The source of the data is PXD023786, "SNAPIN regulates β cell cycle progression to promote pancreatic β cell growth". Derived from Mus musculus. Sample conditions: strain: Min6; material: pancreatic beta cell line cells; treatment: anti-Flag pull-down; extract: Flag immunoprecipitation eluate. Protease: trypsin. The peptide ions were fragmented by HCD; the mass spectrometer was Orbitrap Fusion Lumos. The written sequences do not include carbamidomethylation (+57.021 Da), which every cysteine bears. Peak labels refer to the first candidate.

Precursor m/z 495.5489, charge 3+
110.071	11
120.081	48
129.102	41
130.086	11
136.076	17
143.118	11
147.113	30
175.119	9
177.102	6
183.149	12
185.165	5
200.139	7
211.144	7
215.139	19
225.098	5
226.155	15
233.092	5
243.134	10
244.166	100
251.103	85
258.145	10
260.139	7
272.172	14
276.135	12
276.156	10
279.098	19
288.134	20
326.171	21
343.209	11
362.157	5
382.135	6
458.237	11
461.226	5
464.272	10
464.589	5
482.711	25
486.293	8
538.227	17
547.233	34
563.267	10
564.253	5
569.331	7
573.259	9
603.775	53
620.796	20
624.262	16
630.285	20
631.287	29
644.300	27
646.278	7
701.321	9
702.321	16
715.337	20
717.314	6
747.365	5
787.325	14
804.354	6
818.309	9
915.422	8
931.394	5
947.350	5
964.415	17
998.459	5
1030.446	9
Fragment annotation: 147.11 (y1); 276.16 (y2); 747.37 (y6); 964.42 (y8); 482.71 (y8^2); 547.23 (y9^2); 603.78 (y10^2); 279.10 (b2); 129.10 (y1-H2O); 130.09 (y1-NH3); 258.15 (y2-H2O); 538.23 (y9-H2O^2); 251.10 (a2); 136.08 (Y immonium)
Assignment: DYLEGCGREEEK
Confidence: high, 99%
Alternatives: n/a
Mods: only the fixed ones; Formula: C60H93N17O25S; Calculated mass: 1483.6249 Da; Bonds covered: 6 of 11; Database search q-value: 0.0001; Protein match: Phostensin (Ppp1r18, Q8BQ30)
Likely interfering peptide: LEDHEYKPLDPK, charge 3, m/z 495.25; its peaks: 243.13 (b2); 244.17 (y2); 569.33 (y5); 624.26 (b5); 787.33 (b6); 915.42 (b7)